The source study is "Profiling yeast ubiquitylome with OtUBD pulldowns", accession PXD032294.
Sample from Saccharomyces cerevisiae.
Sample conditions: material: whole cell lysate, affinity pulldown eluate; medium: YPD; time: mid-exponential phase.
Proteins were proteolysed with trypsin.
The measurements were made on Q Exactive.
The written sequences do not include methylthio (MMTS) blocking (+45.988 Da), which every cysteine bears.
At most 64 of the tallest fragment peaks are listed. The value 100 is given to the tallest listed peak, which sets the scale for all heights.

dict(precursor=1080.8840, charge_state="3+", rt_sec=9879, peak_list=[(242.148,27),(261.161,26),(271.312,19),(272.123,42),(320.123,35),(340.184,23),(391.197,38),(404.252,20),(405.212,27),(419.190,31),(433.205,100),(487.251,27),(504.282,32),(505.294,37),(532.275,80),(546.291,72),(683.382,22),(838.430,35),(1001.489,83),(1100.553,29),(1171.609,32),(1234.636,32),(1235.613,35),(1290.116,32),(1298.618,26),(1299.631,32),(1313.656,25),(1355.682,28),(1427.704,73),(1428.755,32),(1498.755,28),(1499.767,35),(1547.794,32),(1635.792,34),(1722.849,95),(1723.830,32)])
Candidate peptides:
1. VGDFLLQYANNAVISHANAAAVYFADTSGLK (99%)
Modifications: none; Molecular formula: C147H222N38O45; Calculated monoisotopic mass: 3239.6251 Da; Precursor mass error: +1.6 ppm; Explained intensity: 80%; Cleavages seen: 18 of 30; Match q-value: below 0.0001; Organism: Saccharomyces cerevisiae
Peak labels: 242.148 int. LQ | 261.161 int. FL | 272.123 b3 | 320.123 int. GDF | 391.197 a4 | 404.252 y4 | 405.212 int. LQY | 419.190 b4 | 433.205 int. GDFL | 504.282 a5 | 505.294 y5 | 532.275 b5 | 838.430 y8 | 1001.489 y9 | 1100.553 y10 | 1171.609 y11 | 1234.636 y24^2 | 1235.613 b11 | 1290.116 y25-NH3^2 | 1298.618 y25^2 | 1313.656 y13 | 1427.704 y14 | 1498.755 y15 | 1499.767 y15 13C | 1547.794 b30^2 | 1635.792 y16 | 1722.849 y17